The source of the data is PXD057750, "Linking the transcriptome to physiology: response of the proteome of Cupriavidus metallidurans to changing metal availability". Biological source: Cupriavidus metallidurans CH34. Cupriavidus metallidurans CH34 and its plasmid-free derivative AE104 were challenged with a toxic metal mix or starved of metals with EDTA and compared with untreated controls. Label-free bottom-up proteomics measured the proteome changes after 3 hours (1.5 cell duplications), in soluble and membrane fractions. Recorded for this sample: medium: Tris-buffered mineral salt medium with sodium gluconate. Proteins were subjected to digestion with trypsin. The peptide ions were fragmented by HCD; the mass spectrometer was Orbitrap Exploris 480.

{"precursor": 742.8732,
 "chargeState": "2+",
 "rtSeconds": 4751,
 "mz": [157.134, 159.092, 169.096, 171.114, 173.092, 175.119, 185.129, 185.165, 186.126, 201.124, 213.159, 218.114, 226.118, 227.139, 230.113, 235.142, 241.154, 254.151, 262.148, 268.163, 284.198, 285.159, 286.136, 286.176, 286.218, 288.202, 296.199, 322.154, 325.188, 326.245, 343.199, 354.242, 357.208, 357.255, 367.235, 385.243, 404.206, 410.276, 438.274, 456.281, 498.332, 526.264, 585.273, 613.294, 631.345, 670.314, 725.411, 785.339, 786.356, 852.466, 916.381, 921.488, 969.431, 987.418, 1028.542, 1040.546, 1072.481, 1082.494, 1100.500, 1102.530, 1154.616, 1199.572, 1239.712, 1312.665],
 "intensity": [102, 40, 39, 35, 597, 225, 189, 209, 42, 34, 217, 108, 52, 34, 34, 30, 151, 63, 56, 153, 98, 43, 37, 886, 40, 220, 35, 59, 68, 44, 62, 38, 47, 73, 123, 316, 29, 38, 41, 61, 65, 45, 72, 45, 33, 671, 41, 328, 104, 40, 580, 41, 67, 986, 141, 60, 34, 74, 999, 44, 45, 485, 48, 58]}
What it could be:
1) TAIVLAMDGSTYSR (0.99)
Mods: none
Chemical formula: C63H105N17O22S
Monoisotopic mass: 1483.7341 Da
Error: -1.5 ppm
Intensity explained: 76%
Bonds covered: 11 of 13
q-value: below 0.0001
Protein: Universal stress protein, UspA family (uspA6, Q1LMK6)
Residues: 2-15
Order not shown by the fragments: T1-A2, T11-Y12
Explained peaks: 175.119 = y1, 262.148 = y2, 526.264 = y4, 613.294 = y5, 670.314 = y6, 785.339 = y7, 916.381 = y8, 987.418 = y9, 1100.500 = y10, 1199.572 = y11, 1312.665 = y12, 173.092 = b2, 286.176 = b3, 385.243 = b4, 498.332 = b5, 1082.494 = y10-H2O, 268.163 = b3-H2O, 367.235 = b4-H2O, 157.134 = int. AI-CO, 185.129 = int. AI, 185.165 = int. IV-CO, 213.159 = int. IV, 284.198 = int. AIV, 326.245 = int. IVL